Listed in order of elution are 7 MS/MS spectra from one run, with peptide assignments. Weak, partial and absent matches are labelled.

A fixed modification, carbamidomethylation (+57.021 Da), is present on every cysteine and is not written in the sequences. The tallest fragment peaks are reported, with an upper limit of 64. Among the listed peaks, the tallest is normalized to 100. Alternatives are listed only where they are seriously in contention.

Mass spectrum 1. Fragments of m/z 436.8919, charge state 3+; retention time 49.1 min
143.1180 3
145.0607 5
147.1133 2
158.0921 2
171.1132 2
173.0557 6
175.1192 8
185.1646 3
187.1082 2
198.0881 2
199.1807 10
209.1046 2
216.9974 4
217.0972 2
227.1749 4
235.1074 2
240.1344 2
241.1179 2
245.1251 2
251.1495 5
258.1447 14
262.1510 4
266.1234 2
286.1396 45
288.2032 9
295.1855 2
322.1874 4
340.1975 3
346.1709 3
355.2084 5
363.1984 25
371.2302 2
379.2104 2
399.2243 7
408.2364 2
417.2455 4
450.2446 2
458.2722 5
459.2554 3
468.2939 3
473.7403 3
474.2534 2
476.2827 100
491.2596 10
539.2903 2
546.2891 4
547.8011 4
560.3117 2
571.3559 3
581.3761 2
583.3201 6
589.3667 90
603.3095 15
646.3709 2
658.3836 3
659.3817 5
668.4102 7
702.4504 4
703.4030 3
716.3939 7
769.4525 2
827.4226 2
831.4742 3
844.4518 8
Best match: FDNTYSLIHAK
Probability: 0.90
Intensity explained: 5%
From protein: SEC14 like lipid binding 4 (SEC14L4, A0A3Q1LYF4)
Residues: 365-375
Neutral mass: 1307.654 Da
Ion assignments:
143.1180 3 unknown
145.0607 5 unknown
147.1133 2 y1
158.0921 2 unknown
171.1132 2 unknown
173.0557 6 unknown
175.1192 8 unknown
185.1646 3 unknown
187.1082 2 unknown
198.0881 2 unknown
199.1807 10 unknown
209.1046 2 unknown
216.9974 4 unknown
217.0972 2 unknown
227.1749 4 unknown
235.1074 2 a2
240.1344 2 unknown
241.1179 2 unknown
245.1251 2 unknown
251.1495 5 unknown
258.1447 14 unknown
262.1510 4 unknown
266.1234 2 unknown
286.1396 45 unknown
288.2032 9 unknown
295.1855 2 unknown
322.1874 4 unknown
340.1975 3 unknown
346.1709 3 unknown
355.2084 5 y3
363.1984 25 unknown
371.2302 2 unknown
379.2104 2 unknown
399.2243 7 unknown
408.2364 2 unknown
417.2455 4 unknown
450.2446 2 unknown
458.2722 5 unknown
459.2554 3 unknown
468.2939 3 y4
473.7403 3 unknown
474.2534 2 unknown
476.2827 100 unknown
491.2596 10 unknown
539.2903 2 unknown
546.2891 4 unknown
547.8011 4 unknown
560.3117 2 unknown
571.3559 3 unknown
581.3761 2 y5
583.3201 6 unknown
589.3667 90 unknown
603.3095 15 unknown
646.3709 2 unknown
658.3836 3 unknown
659.3817 5 unknown
668.4102 7 y6
702.4504 4 unknown
703.4030 3 unknown
716.3939 7 unknown
769.4525 2 unknown
827.4226 2 unknown
831.4742 3 y7
844.4518 8 unknown

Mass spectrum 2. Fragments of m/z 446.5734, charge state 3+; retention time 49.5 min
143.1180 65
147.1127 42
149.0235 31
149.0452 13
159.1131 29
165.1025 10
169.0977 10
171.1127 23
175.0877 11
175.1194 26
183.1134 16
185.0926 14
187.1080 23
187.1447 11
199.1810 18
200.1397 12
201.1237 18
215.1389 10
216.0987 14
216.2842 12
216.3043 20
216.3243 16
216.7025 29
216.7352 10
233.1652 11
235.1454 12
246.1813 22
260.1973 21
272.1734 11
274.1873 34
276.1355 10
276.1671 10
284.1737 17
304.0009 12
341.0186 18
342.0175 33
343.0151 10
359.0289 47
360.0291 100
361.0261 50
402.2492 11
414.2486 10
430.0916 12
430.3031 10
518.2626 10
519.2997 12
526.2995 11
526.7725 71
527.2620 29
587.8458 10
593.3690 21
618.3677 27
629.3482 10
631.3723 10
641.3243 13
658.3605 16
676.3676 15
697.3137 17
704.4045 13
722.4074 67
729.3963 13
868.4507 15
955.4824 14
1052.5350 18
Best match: VSVPSNLDLEHK
Probability: 0.99
Intensity explained: 20%
From protein: Kinectin 1 (KTN1, A0AAA9SRI4)
Residues: 1083-1094
Neutral mass: 1336.698 Da
Ion assignments:
143.1180 65 unknown
147.1127 42 y1
149.0235 31 unknown
149.0452 13 unknown
159.1131 29 a2
165.1025 10 unknown
169.0977 10 b2-18
171.1127 23 unknown
175.0877 11 unknown
175.1194 26 unknown
183.1134 16 unknown
185.0926 14 unknown
187.1080 23 b2
187.1447 11 unknown
199.1810 18 unknown
200.1397 12 unknown
201.1237 18 unknown
215.1389 10 unknown
216.0987 14 unknown
216.2842 12 unknown
216.3043 20 unknown
216.3243 16 unknown
216.7025 29 unknown
216.7352 10 unknown
233.1652 11 unknown
235.1454 12 unknown
246.1813 22 unknown
260.1973 21 unknown
272.1734 11 unknown
274.1873 34 unknown
276.1355 10 unknown
276.1671 10 unknown
284.1737 17 y2
304.0009 12 unknown
341.0186 18 unknown
342.0175 33 unknown
343.0151 10 unknown
359.0289 47 unknown
360.0291 100 unknown
361.0261 50 unknown
402.2492 11 unknown
414.2486 10 unknown
430.0916 12 unknown
430.3031 10 unknown
518.2626 10 y9-17(2+)
519.2997 12 unknown
526.2995 11 y4
526.7725 71 y9(2+)
527.2620 29 unknown
587.8458 10 unknown
593.3690 21 unknown
618.3677 27 unknown
629.3482 10 unknown
631.3723 10 unknown
641.3243 13 y5
658.3605 16 unknown
676.3676 15 unknown
697.3137 17 unknown
704.4045 13 unknown
722.4074 67 unknown
729.3963 13 unknown
868.4507 15 y7
955.4824 14 y8
1052.5350 18 y9

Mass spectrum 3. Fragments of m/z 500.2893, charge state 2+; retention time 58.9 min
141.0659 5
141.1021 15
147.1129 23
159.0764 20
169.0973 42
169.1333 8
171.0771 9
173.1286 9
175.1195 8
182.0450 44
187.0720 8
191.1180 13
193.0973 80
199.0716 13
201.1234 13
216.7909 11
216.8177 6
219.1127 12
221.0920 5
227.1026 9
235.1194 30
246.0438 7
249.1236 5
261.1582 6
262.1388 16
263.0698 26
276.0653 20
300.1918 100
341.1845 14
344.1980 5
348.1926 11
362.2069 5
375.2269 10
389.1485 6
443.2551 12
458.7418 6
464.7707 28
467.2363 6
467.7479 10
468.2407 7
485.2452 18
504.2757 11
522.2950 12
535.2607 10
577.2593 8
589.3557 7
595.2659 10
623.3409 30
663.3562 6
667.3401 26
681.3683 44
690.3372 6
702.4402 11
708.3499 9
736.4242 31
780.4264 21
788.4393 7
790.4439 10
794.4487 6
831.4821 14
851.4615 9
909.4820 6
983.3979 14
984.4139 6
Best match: APEIIESLK
Probability: 0.90
Intensity explained: 14%
From protein: Paired amphipathic helix protein Sin3b (SIN3B, E1BGW5)
Residues: 516-524
Neutral mass: 998.564 Da
Ion assignments:
141.0659 5 unknown
141.1021 15 a2
147.1129 23 y1
159.0764 20 unknown
169.0973 42 b2
169.1333 8 unknown
171.0771 9 unknown
173.1286 9 unknown
175.1195 8 unknown
182.0450 44 unknown
187.0720 8 unknown
191.1180 13 unknown
193.0973 80 unknown
199.0716 13 unknown
201.1234 13 unknown
216.7909 11 unknown
216.8177 6 unknown
219.1127 12 unknown
221.0920 5 unknown
227.1026 9 unknown
235.1194 30 unknown
246.0438 7 unknown
249.1236 5 unknown
261.1582 6 unknown
262.1388 16 unknown
263.0698 26 unknown
276.0653 20 unknown
300.1918 100 unknown
341.1845 14 unknown
344.1980 5 unknown
348.1926 11 unknown
362.2069 5 unknown
375.2269 10 unknown
389.1485 6 unknown
443.2551 12 unknown
458.7418 6 unknown
464.7707 28 y8(2+)
467.2363 6 unknown
467.7479 10 unknown
468.2407 7 unknown
485.2452 18 unknown
504.2757 11 unknown
522.2950 12 unknown
535.2607 10 unknown
577.2593 8 unknown
589.3557 7 y5
595.2659 10 unknown
623.3409 30 unknown
663.3562 6 unknown
667.3401 26 unknown
681.3683 44 unknown
690.3372 6 unknown
702.4402 11 y6
708.3499 9 unknown
736.4242 31 unknown
780.4264 21 unknown
788.4393 7 unknown
790.4439 10 unknown
794.4487 6 unknown
831.4821 14 y7
851.4615 9 unknown
909.4820 6 unknown
983.3979 14 unknown
984.4139 6 unknown
Looks chimeric with: DM[+15.9949]ITFLDK [z=2] - y2 262.1388, b2 263.0698, y3 375.2269, y4 522.2950, y5 623.3409, y6 736.4242

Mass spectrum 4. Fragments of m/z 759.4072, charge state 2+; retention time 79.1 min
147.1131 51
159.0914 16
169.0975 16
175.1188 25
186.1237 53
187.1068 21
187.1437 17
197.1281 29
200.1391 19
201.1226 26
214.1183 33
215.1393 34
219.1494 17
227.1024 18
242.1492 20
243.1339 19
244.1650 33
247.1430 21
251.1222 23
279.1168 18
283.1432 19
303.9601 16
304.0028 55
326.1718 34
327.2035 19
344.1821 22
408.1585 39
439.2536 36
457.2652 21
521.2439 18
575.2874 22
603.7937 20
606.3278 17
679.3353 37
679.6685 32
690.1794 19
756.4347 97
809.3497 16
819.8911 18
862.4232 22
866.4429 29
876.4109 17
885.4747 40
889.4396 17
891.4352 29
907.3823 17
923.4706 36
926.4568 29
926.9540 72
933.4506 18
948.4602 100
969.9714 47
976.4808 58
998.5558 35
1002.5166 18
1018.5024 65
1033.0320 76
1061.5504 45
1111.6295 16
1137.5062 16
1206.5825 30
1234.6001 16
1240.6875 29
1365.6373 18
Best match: ELTLLGTADDISAAK
Probability: 0.90
Intensity explained: 22%
From protein: E3 ubiquitin-protein ligase (DTX3L, E1BH71)
Residues: 339-353
Neutral mass: 1516.800 Da
Ion assignments:
147.1131 51 y1
159.0914 16 unknown
169.0975 16 unknown
175.1188 25 unknown
186.1237 53 unknown
187.1068 21 unknown
187.1437 17 unknown
197.1281 29 unknown
200.1391 19 y2-18
201.1226 26 y2-17
214.1183 33 unknown
215.1393 34 a2
219.1494 17 unknown
227.1024 18 unknown
242.1492 20 unknown
243.1339 19 b2
244.1650 33 unknown
247.1430 21 unknown
251.1222 23 unknown
279.1168 18 unknown
283.1432 19 unknown
303.9601 16 unknown
304.0028 55 unknown
326.1718 34 b3-18
327.2035 19 unknown
344.1821 22 b3
408.1585 39 unknown
439.2536 36 b4-18
457.2652 21 b4
521.2439 18 unknown
575.2874 22 unknown
603.7937 20 unknown
606.3278 17 unknown
679.3353 37 unknown
679.6685 32 unknown
690.1794 19 unknown
756.4347 97 unknown
809.3497 16 unknown
819.8911 18 unknown
862.4232 22 unknown
866.4429 29 unknown
876.4109 17 unknown
885.4747 40 unknown
889.4396 17 unknown
891.4352 29 y9
907.3823 17 unknown
923.4706 36 unknown
926.4568 29 unknown
926.9540 72 unknown
933.4506 18 unknown
948.4602 100 y10
969.9714 47 unknown
976.4808 58 unknown
998.5558 35 unknown
1002.5166 18 unknown
1018.5024 65 unknown
1033.0320 76 unknown
1061.5504 45 y11
1111.6295 16 unknown
1137.5062 16 unknown
1206.5825 30 unknown
1234.6001 16 unknown
1240.6875 29 unknown
1365.6373 18 unknown

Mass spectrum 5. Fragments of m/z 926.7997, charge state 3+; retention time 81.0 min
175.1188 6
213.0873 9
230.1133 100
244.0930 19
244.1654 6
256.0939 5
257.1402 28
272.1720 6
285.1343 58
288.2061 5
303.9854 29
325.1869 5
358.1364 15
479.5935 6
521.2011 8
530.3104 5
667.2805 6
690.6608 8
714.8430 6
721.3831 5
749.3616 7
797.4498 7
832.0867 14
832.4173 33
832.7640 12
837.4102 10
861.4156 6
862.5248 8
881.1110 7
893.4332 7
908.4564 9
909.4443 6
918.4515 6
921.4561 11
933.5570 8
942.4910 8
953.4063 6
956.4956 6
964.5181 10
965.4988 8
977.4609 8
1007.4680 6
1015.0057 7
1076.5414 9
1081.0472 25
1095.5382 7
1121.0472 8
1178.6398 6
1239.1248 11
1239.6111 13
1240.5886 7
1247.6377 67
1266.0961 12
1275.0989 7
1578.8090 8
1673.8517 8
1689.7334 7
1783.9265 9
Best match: HFPLEQDKPEEQTEHAFINVLTR
Probability: 0.90
Intensity explained: 28%
From protein: Fatty acid synthase (FASN, Q71SP7)
Residues: 1518-1540
Neutral mass: 2777.377 Da
Ion assignments:
175.1188 6 y1
213.0873 9 unknown
230.1133 100 unknown
244.0930 19 unknown
244.1654 6 unknown
256.0939 5 unknown
257.1402 28 a2
272.1720 6 unknown
285.1343 58 b2
288.2061 5 unknown
303.9854 29 unknown
325.1869 5 unknown
358.1364 15 unknown
479.5935 6 unknown
521.2011 8 unknown
530.3104 5 unknown
667.2805 6 unknown
690.6608 8 unknown
714.8430 6 unknown
721.3831 5 unknown
749.3616 7 unknown
797.4498 7 unknown
832.0867 14 unknown
832.4173 33 unknown
832.7640 12 unknown
837.4102 10 unknown
861.4156 6 unknown
862.5248 8 y7
881.1110 7 y22(3+)
893.4332 7 unknown
908.4564 9 unknown
909.4443 6 unknown
918.4515 6 unknown
921.4561 11 unknown
933.5570 8 y8
942.4910 8 unknown
953.4063 6 unknown
956.4956 6 y16(2+)
964.5181 10 unknown
965.4988 8 unknown
977.4609 8 unknown
1007.4680 6 unknown
1015.0057 7 unknown
1076.5414 9 unknown
1081.0472 25 unknown
1095.5382 7 unknown
1121.0472 8 unknown
1178.6398 6 unknown
1239.1248 11 y21-17(2+)
1239.6111 13 unknown
1240.5886 7 unknown
1247.6377 67 y21(2+)
1266.0961 12 unknown
1275.0989 7 unknown
1578.8090 8 unknown
1673.8517 8 unknown
1689.7334 7 unknown
1783.9265 9 y15

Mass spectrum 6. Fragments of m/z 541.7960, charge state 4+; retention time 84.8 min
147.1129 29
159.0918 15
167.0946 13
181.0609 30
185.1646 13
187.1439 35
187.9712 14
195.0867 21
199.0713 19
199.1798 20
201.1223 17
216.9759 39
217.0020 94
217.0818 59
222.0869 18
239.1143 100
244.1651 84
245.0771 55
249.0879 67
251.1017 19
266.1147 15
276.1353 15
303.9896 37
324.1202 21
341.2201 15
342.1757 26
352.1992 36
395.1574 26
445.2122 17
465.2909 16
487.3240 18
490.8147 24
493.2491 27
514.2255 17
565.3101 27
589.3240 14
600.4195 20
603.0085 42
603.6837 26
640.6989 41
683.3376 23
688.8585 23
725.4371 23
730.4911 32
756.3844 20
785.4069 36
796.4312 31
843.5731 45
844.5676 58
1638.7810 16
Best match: DELLSARDEILLLHQAAEK
Probability: 0.90
Intensity explained: 24%
Neutral mass: 2163.155 Da
Ion assignments:
147.1129 29 y1
159.0918 15 unknown
167.0946 13 unknown
181.0609 30 unknown
185.1646 13 unknown
187.1439 35 unknown
187.9712 14 unknown
195.0867 21 unknown
199.0713 19 unknown
199.1798 20 unknown
201.1223 17 unknown
216.9759 39 unknown
217.0020 94 unknown
217.0818 59 a2
222.0869 18 unknown
239.1143 100 unknown
244.1651 84 unknown
245.0771 55 b2
249.0879 67 unknown
251.1017 19 unknown
266.1147 15 unknown
276.1353 15 unknown
303.9896 37 unknown
324.1202 21 unknown
341.2201 15 unknown
342.1757 26 y6(2+)
352.1992 36 unknown
395.1574 26 unknown
445.2122 17 unknown
465.2909 16 unknown
487.3240 18 unknown
490.8147 24 unknown
493.2491 27 unknown
514.2255 17 unknown
565.3101 27 y15(3+)
589.3240 14 unknown
600.4195 20 unknown
603.0085 42 y16(3+)
603.6837 26 unknown
640.6989 41 y17(3+)
683.3376 23 y6
688.8585 23 unknown
725.4371 23 unknown
730.4911 32 unknown
756.3844 20 unknown
785.4069 36 b7
796.4312 31 y7
843.5731 45 unknown
844.5676 58 unknown
1638.7810 16 unknown

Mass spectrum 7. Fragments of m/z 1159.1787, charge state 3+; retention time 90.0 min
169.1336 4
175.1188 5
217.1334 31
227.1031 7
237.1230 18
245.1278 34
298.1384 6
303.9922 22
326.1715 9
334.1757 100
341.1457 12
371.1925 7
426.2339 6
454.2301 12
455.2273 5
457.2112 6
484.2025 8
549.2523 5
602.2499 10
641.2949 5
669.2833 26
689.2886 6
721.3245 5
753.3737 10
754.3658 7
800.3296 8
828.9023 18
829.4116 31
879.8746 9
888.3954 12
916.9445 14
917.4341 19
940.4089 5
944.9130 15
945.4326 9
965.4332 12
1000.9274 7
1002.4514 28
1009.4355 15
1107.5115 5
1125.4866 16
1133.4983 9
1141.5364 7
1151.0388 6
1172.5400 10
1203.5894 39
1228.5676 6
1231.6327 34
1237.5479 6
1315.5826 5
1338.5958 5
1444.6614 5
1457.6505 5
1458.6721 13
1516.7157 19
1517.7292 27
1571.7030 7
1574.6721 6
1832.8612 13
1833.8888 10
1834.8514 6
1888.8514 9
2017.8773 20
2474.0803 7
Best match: TGGEGGDGPDVREEFASNIEPVEMPEAGEGQPFA
Probability: 0.60
Other candidates: other 0.40
Neutral mass: 3474.514 Da
Ion assignments:
169.1336 4 unknown
175.1188 5 unknown
217.1334 31 unknown
227.1031 7 unknown
237.1230 18 y2
245.1278 34 unknown
298.1384 6 internal PEA
303.9922 22 unknown
326.1715 9 internal EPV
334.1757 100 y3
341.1457 12 unknown
371.1925 7 unknown
426.2339 6 unknown
454.2301 12 internal NIEP
455.2273 5 unknown
457.2112 6 internal PVEM
484.2025 8 internal PEAGE
549.2523 5 unknown
602.2499 10 unknown
641.2949 5 unknown
669.2833 26 unknown
689.2886 6 unknown
721.3245 5 unknown
753.3737 10 unknown
754.3658 7 unknown
800.3296 8 unknown
828.9023 18 unknown
829.4116 31 unknown
879.8746 9 b18-17(2+)
888.3954 12 unknown
916.9445 14 unknown
917.4341 19 unknown
940.4089 5 unknown
944.9130 15 b19(2+)
945.4326 9 unknown
965.4332 12 unknown
1000.9274 7 b20-17(2+)
1002.4514 28 y10
1009.4355 15 b20(2+)
1107.5115 5 b22(2+)
1125.4866 16 unknown
1133.4983 9 y11
1141.5364 7 unknown
1151.0388 6 unknown
1172.5400 10 unknown
1203.5894 39 unknown
1228.5676 6 unknown
1231.6327 34 unknown
1237.5479 6 b24(2+)
1315.5826 5 unknown
1338.5958 5 unknown
1444.6614 5 unknown
1457.6505 5 unknown
1458.6721 13 y14
1516.7157 19 unknown
1517.7292 27 unknown
1571.7030 7 b31(2+)
1574.6721 6 b16
1832.8612 13 unknown
1833.8888 10 unknown
1834.8514 6 unknown
1888.8514 9 b19
2017.8773 20 b20
2474.0803 7 b24

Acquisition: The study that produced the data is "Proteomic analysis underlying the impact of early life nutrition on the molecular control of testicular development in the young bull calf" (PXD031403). Source organism: Bos taurus. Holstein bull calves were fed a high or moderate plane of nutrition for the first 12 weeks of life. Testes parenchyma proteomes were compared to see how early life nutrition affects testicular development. Sample details: material: testes parenchyma. The proteins underwent trypsin digestion. Note that the data were acquired on Q Exactive with HCD fragmentation.